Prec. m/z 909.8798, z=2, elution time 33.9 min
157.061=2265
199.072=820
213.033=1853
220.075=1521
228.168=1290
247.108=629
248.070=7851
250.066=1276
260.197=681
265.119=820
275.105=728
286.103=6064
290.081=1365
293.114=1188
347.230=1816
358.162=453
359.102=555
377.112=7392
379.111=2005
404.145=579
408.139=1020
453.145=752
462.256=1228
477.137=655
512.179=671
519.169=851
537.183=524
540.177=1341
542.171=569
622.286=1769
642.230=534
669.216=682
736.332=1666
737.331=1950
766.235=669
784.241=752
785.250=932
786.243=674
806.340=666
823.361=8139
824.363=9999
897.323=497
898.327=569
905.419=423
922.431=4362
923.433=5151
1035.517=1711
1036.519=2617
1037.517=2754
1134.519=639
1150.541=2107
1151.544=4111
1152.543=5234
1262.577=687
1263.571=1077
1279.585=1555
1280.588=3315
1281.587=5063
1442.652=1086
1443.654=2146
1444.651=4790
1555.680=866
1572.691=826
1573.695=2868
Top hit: SC(cam)EYEDLVSNC(cam)DSLK [99%]
Formula: C73H115N19O31S2; Precursor mass error: +0.1 ppm; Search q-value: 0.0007; Taxon: Equus caballus; Precursor neutral mass: 1817.745 Da
Ions assigned: 260.197 y2 | 347.230 y3 | 462.256 y4 | 622.286 y5 | 736.332 y6 | 823.361 y7 | 922.431 y8 | 1035.517 y9 | 1150.541 y10 | 1279.585 y11 | 1442.652 y12 | 248.070 b2 | 377.112 b3 | 540.177 b4 | 669.216 b5 | 784.241 b6 | 897.323 b7 | 806.340 y7-NH3 | 359.102 b3-H2O | 766.235 b6-H2O | 220.075 a2 | 512.179 a4 | 358.162 EDL internal | 408.139 YED internal | 453.145 C(cam)EY internal | 477.137 SNC(cam)D internal | 537.183 EYED internal | 898.327 b7 isotope

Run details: Organism(s): Equus caballus. Experimental condition: material: spermatozoa (semen pellet). The proteins had been digested by trypsin. Setup: Q Exactive HF, HCD.